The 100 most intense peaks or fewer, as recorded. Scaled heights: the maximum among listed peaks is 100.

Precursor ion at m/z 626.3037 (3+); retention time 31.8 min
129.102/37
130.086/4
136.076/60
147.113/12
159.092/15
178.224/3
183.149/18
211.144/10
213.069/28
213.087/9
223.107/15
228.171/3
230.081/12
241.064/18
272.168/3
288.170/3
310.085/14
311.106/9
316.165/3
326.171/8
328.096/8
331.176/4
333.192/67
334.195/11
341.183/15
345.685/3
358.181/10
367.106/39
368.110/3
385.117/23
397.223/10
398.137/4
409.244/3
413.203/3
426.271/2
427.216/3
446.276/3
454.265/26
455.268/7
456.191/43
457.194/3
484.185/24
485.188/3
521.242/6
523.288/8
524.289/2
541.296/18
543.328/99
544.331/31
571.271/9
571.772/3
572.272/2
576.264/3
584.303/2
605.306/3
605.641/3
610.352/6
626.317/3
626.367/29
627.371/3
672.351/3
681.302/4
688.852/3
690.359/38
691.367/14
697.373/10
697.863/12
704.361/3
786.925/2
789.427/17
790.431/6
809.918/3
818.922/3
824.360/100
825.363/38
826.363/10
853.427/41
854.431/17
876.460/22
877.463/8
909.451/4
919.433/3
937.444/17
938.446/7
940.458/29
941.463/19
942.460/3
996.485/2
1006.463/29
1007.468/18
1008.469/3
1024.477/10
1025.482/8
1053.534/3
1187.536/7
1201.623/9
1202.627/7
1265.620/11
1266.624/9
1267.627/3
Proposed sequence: C(pyrocam)PSGVKPDLSYM(ox)PIWK
Estimated confidence: 0.75
Competing matches: none in contention
Measured neutral mass: 1875.889 Da
Peak labels: y1 +K 147.113, y2 +W 333.192, y3 +I 446.276, y4 +P 543.328, y4++ 272.168, y5 +M(ox) 690.359, y5++ 345.685, y6 +Y 853.427, y6++ 427.216, y7 +S 940.458, y8 +L 1053.534, y10 +PD 1265.620, y14++ 818.922, b2 +C(pyrocam)P 241.064, b3 +S 328.096, b4 +G 385.117, b5 +V 484.185, b8 +KPD 824.360, b9 +L 937.444, b10 +S 1024.477, b11 +Y 1187.536, y1-H2O 129.102, y1-NH3 130.086, y2-NH3 316.165, y5-CH4SO 626.367, y6-CH4SO 789.427, y7-CH4SO 876.460, y10-CH4SO 1201.623, y11-NH3++ 688.852, y14-CH4SO++ 786.925, y14-H2O++ 809.918, b3-H2O 310.085, b4-H2O 367.106, b9-H2O 919.433, b10-H2O 1006.463, a2 213.069, a5 456.191, a9 909.451, a10 996.485, internal PI-CO 183.149, internal PI 211.144, internal PD 213.087, internal VK 228.171, internal YM(ox) 311.106, internal PDL 326.171, internal KPD 341.183, internal M(ox)PI 358.181, internal PIW 397.223, internal SYM(ox) 398.137, internal PDLS 413.203, internal KPDL 454.265, internal YM(ox)PI 521.242, internal PDLSY 576.264, Y immonium 136.076, W immonium 159.092, y2 isotope 334.195, b4-H2O isotope 368.110, internal KPDL isotope 455.268, a5 isotope 457.194, b5 isotope 485.188, y4 isotope 544.331, y5-CH4SO isotope 627.371, y5 isotope 691.367, y6-CH4SO isotope 790.431, b8 isotope 825.363, b8 2nd isotope 826.363, y6 isotope 854.431, y7-CH4SO isotope 877.463, b9 isotope 938.446, y7 isotope 941.463, y7 2nd isotope 942.460, b10-H2O isotope 1007.468, b10-H2O 2nd isotope 1008.469, b10 isotope 1025.482, y10-CH4SO isotope 1202.627, y10 isotope 1266.624, y10 2nd isotope 1267.627

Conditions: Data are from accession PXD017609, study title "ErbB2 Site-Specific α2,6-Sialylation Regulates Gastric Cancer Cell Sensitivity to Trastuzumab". Taxonomy: Homo sapiens. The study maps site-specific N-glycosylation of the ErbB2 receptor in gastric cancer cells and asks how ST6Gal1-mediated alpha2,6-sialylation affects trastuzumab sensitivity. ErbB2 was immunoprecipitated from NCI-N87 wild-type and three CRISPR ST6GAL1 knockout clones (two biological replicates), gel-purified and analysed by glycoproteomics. Sample details: material: ErbB2 immunoprecipitate, gel band. The sample was digested using trypsin. Mass spectrometer Orbitrap Fusion, fragmentation HCD.